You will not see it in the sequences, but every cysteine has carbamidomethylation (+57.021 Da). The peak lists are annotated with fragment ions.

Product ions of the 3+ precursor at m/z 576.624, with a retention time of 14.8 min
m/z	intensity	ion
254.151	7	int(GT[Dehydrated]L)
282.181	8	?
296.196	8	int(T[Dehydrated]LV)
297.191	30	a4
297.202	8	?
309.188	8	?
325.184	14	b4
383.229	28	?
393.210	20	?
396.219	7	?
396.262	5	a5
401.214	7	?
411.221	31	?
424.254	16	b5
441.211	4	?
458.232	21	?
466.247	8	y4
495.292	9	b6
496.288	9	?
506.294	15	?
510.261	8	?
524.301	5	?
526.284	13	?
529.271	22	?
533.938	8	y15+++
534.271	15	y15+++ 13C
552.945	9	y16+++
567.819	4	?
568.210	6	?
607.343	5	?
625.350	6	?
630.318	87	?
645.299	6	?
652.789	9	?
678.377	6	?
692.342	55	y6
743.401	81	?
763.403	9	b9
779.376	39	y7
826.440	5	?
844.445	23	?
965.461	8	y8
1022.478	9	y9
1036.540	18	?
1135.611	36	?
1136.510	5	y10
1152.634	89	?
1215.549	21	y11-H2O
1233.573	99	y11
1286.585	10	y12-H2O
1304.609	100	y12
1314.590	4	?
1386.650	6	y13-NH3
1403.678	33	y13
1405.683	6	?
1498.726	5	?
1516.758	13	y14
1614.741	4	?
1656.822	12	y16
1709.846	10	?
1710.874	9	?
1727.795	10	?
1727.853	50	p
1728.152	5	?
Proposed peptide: AGT[Dehydrated]LVAPNGWSPEHGPR [fairly confident]
Modifications: dehydration on T3 | Chemical formula: C77H114N24O22 | Explained intensity: 48% | Bonds covered: 12 of 16 | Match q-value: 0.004 | Source protein: Glycosyl hydrolase (Amuc_1120, B2UR61) | Protein positions: 529-545 | Taxon: Akkermansia muciniphila | Observed mass: 1726.850 Da | Stretches of unproven order: P12-E13, H14-R17

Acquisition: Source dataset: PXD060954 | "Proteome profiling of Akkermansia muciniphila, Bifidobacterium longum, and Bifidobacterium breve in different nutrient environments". The sample is from Akkermansia muciniphila ATCC BAA-835. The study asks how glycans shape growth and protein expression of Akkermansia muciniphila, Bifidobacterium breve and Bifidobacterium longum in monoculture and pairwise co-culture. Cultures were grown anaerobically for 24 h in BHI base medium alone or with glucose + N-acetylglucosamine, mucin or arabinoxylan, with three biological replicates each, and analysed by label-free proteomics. Sample details: strain: ATCC BAA-835; treatment: monoculture; medium: BHI base medium; material: cell pellet; time: 24 h. Protein cleavage by trypsin. Instrument for these spectra: timsTOF Pro.